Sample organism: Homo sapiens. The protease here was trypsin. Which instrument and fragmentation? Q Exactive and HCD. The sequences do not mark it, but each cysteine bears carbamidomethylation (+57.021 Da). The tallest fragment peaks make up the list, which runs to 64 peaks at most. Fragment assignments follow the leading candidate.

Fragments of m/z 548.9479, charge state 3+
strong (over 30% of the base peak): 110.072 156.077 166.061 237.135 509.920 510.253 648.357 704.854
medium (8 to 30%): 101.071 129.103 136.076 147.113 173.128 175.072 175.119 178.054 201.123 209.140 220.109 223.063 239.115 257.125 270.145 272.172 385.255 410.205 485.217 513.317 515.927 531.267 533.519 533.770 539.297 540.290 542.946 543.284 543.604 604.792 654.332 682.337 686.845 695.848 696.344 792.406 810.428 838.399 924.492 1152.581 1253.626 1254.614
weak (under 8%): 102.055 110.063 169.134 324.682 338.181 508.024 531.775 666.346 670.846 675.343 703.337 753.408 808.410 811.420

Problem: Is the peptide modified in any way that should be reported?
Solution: No, none to report.

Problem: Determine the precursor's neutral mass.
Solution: (m/z − 1.00728) × 3 = 1643.822 Da.

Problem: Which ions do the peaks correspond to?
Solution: y1 +H at 156.077, y2 +T at 257.125, y4 +PM at 485.217, y7 +PQQ at 838.399, y10^2+ +VDR at 604.792, y11^2+ +V at 654.332, y12^2+ +T at 704.854, y13^3+ +H at 515.927, b2 +VH at 237.135, b3 +T at 338.181, y2-H2O at 239.115, y12-H2O^2+ at 695.848, y12-NH3^2+ at 696.344, a2 at 209.140, precursor-H2O^3+ at 542.946, internal TV-CO at 173.128, internal TV at 201.123, immonium Q at 101.071, immonium H at 110.072, precursor-H2O^3+ isotope at 543.284

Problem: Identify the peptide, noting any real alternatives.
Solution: VHTVVDRPQQPMTH
ID confidence: confident, 99%
Alternative assignments: none close